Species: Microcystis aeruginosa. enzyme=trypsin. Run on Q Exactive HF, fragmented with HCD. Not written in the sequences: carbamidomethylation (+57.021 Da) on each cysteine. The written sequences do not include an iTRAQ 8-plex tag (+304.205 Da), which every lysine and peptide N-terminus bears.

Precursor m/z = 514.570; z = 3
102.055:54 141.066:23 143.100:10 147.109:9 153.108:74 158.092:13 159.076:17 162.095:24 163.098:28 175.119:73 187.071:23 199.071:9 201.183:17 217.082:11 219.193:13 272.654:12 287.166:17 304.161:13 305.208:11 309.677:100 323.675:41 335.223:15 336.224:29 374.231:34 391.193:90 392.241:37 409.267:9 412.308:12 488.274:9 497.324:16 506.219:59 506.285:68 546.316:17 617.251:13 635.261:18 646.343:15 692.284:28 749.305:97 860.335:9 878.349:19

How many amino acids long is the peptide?
Length: 12 residues.

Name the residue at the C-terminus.
Arginine, R.

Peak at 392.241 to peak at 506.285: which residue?
Subtraction gives 114.044, which matches the residue mass of asparagine (N) (114.043).

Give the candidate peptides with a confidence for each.
  SNTGEGGEDSER [0.99]

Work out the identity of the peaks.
{"102.055": "imm(E)", "141.066": "TG-H2O internal", "158.092": "y1-NH3", "159.076": "TG internal", "175.119": "y1", "187.071": "GE internal", "199.071": "SE-H2O internal", "217.082": "SE internal", "304.161": "y2", "391.193": "y3", "392.241": "b1", "488.274": "b2-H2O", "506.219": "y4", "506.285": "b2", "617.251": "y5-H2O", "635.261": "y5", "646.343": "b4-H2O", "692.284": "y6", "749.305": "y7", "860.335": "y8-H2O", "878.349": "y8"}

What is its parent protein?
NADH-dependent glutamate synthase large subunit (gltB, B0JQB9), residues 904 to 915.

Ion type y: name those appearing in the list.
y1, y2, y3, y4, y5, y6, y7 and y8.

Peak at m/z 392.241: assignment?
The peak at m/z 392.241 belongs to b1, i.e. the first residue (S), charge 1+.

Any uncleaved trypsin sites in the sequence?
No.